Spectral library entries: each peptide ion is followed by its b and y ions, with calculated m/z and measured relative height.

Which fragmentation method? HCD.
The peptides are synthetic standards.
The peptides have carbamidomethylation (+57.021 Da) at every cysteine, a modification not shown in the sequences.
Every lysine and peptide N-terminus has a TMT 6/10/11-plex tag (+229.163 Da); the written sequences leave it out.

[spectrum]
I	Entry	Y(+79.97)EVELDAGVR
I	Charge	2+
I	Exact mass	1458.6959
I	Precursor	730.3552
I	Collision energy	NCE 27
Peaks
(175.119 160) y1
(274.187 10) y2
(331.209 30) y3
(402.246 999) y4
(473.200 30) b1
(517.273 60) y5
(602.242 40) b2
(630.357 110) y6
(701.311 40) b3
(759.400 30) y7
(830.353 120) b4
(858.468 30) y8
(943.438 40) b5
(987.511 20) y9
(1058.464 529) b6
(1129.502 30) b7
(1186.523 20) b8
(1285.591 60) b9

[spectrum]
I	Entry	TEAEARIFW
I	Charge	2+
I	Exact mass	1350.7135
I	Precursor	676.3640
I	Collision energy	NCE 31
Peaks
(205.097 170) y1
(331.218 130) b1
(352.166 250) y2
(444.243 529) b6(2+)
(460.260 240) b2
(500.785 140) b7(2+)
(531.298 200) b3
(574.319 390) b8(2+)
(660.340 999) b4
(692.388 859) y5
(731.377 140) b5
(821.430 90) y6
(892.468 330) y7
(1021.510 290) y8

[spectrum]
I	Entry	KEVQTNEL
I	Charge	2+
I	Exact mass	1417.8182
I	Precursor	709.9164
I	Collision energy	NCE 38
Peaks
(132.102 30) y1
(261.145 30) y2
(375.187 30) y3
(472.302 909) b4(2+)
(476.235 20) y4
(522.826 519) b5(2+)
(579.848 999) b6(2+)
(587.428 130) b1
(604.294 20) y5
(644.369 789) b7(2+)
(716.471 220) b2
(815.539 150) b3
(943.598 160) b4
(1044.645 50) b5
(1158.688 40) b6

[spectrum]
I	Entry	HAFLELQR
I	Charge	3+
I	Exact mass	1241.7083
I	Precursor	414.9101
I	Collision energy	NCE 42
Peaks
(175.119 340) y1
(184.118 240) b1(2+)
(219.637 60) b2(2+)
(293.171 10) b3(2+)
(303.178 100) y2
(367.229 999) b1
(416.262 220) y3
(438.266 599) b2
(545.304 180) y4
(585.335 100) b3
(658.388 90) y5
(805.457 10) y6

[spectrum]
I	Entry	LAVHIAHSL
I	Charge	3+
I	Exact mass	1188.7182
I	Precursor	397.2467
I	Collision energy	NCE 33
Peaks
(110.071 999) immonium H
(132.102 110) y1
(219.134 140) y2
(325.713 470) b4(2+)
(339.190 50) y6(2+)
(343.254 140) b1
(356.193 80) y3
(382.255 130) b5(2+)
(414.291 549) b2
(417.774 150) b6(2+)
(427.230 60) y4
(486.303 30) b7(2+)
(513.360 559) b3
(529.819 20) b8(2+)
(540.314 40) y5
(650.419 170) b4
(677.373 10) y6
(763.503 60) b5
(834.540 90) b6

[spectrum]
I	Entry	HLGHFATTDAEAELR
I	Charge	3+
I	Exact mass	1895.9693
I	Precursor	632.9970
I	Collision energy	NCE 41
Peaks
(175.119 500) y1
(269.171 30) b3(2+)
(288.203 490) y2
(337.700 769) b4(2+)
(367.229 549) b1
(411.235 180) b5(2+)
(417.246 50) y3
(446.753 100) b6(2+)
(480.313 420) b2
(488.283 300) y4
(537.335 999) b3
(605.314 80) b9(2+)
(617.325 90) y5
(674.394 330) b4
(688.362 519) y6
(803.389 160) y7
(821.462 20) b5
(904.437 150) y8
(1005.485 180) y9
(1076.522 170) y10
(1223.590 30) y11

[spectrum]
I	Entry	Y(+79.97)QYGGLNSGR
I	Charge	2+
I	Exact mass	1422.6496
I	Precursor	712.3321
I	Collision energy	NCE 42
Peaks
(175.119 999) y1
(232.140 360) y2
(319.172 460) y3
(433.215 350) y4
(473.200 929) b1
(546.299 120) y5
(601.258 889) b2
(603.321 250) y6
(660.342 599) y7
(764.322 320) b3
(821.343 370) b4
(823.406 410) y8
(878.365 939) b5
(951.464 270) y9
(991.449 210) b6
(1105.492 120) b7
(1249.545 180) b9

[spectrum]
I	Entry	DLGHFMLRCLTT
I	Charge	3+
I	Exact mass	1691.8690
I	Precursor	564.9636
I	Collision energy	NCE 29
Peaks
(120.066 300) y1
(221.113 110) y2
(326.684 999) b4(2+)
(345.197 180) b1
(400.219 559) b5(2+)
(458.281 70) b2
(465.739 140) b6(2+)
(515.303 569) b3
(600.331 100) b8(2+)
(650.329 110) y5
(652.362 430) b4
(680.347 250) b9(2+)
(736.889 430) b10(2+)
(763.413 280) y6
(787.413 390) b11(2+)
(894.454 490) y7
(1041.522 430) y8

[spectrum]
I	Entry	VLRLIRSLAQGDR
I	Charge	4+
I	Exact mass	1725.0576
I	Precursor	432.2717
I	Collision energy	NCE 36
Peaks
(175.119 954) y1
(238.117 22) y4(2+)
(290.146 67) y2
(299.716 326) b3(2+)
(327.569 236) b6(3+)
(329.239 281) b1
(347.167 618) y3
(356.258 79) b4(2+)
(356.580 90) b7(3+)
(394.275 34) b8(3+)
(412.800 112) b5(2+)
(417.954 67) b9(3+)
(428.921 22) y11(3+)
(442.323 180) b2
(451.744 56) y8(2+)
(460.640 112) b10(3+)
(466.616 67) y12(3+)
(475.226 517) y4
(479.647 112) b11(3+)
(508.286 157) y9(2+)
(517.989 999) b12(3+)
(546.263 449) y5
(564.828 348) y10(2+)
(590.908 34) b8(2+)
(626.427 135) b9(2+)
(659.347 101) y6
(699.420 67) y12(2+)
(746.379 101) y7

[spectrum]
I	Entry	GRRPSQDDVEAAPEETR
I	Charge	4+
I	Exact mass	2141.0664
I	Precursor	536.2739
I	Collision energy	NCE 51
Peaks
(175.119 561) y1
(222.150 22) b2(2+)
(261.831 22) b5(3+)
(276.167 932) y2
(287.192 34) b1
(300.201 56) b3(2+)
(304.517 22) b6(3+)
(316.156 168) y5(2+)
(342.860 326) b7(3+)
(381.202 662) b8(3+)
(387.193 79) y7(2+)
(392.243 135) b5(2+)
(405.209 370) y3
(443.293 67) b2
(456.272 123) b6(2+)
(513.786 528) b7(2+)
(534.252 573) y4
(571.299 999) b8(2+)
(599.394 22) b3
(620.833 79) b9(2+)
(631.305 707) y5
(685.355 90) b10(2+)
(702.342 79) y6
(773.379 67) y7
(869.440 34) b14(2+)

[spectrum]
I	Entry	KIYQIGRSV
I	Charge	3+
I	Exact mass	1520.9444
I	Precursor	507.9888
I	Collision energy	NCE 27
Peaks
(118.086 182) y1
(205.118 454) y2
(294.218 726) b1(2+)
(350.760 909) b2(2+)
(418.241 273) y4
(432.291 726) b3(2+)
(496.321 999) b4(2+)
(531.325 363) y5
(552.863 726) b5(2+)
(581.373 363) b6(2+)
(659.383 273) y6
(822.447 273) y7
(935.531 91) y8

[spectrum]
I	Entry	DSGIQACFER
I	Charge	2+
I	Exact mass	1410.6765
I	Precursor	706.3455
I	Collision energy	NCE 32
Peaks
(175.119 999) y1
(304.162 70) y2
(345.197 709) b1
(432.229 190) b2
(451.230 100) y3
(489.251 290) b3
(602.335 539) b4
(611.261 100) y4
(682.298 190) y5
(730.393 639) b5
(801.430 529) b6
(810.356 210) y6
(923.440 80) y7
(961.461 400) b7
(980.462 240) y8
(1067.494 839) y9
(1108.529 150) b8
(1237.572 360) b9